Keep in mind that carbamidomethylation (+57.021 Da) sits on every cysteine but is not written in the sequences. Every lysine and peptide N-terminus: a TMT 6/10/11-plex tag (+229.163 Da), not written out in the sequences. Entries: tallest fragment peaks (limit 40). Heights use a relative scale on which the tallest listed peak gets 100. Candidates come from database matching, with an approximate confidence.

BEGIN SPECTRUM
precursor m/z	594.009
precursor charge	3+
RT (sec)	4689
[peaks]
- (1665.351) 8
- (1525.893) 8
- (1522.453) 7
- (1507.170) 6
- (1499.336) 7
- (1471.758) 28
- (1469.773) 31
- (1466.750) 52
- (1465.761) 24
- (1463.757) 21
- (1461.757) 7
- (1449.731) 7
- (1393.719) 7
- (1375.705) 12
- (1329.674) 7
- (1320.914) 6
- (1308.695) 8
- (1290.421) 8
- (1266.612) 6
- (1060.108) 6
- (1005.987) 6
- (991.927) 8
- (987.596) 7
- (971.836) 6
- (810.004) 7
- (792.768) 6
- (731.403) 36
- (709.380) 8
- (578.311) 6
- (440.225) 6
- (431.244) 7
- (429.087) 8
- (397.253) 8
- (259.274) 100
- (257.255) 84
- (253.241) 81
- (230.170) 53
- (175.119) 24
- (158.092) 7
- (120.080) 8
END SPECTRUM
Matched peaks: y1 175.12; y7 731.40; b3 431.24; b4 578.31; y1-NH3 158.09; F immonium 120.08; tag ion 230.17
Candidate peptides: {"SGGFNKPTISSAR": "90%"}
Chemical formula: C72[13C]8H132N20[15N]2O23
Intensity explained: 19%
Organism: Mytilus galloprovincialis
Neutral mass: 1779.005 Da
Residues the ladder does not order: S1-G3, N5-K6, P7-A12

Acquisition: The sample comes from Mytilus galloprovincialis. Conditions of this sample: run type: fraction series; material: gills; mixed conditions: control, solvent control (acetone) and TDCPP 10 µg/L at 7 and 28 days; extract: high pH reversed-phase peptide fraction; fraction: fraction 8. Enzymatic digestion was performed using trypsin. Analysis was carried out on LTQ Orbitrap Elite.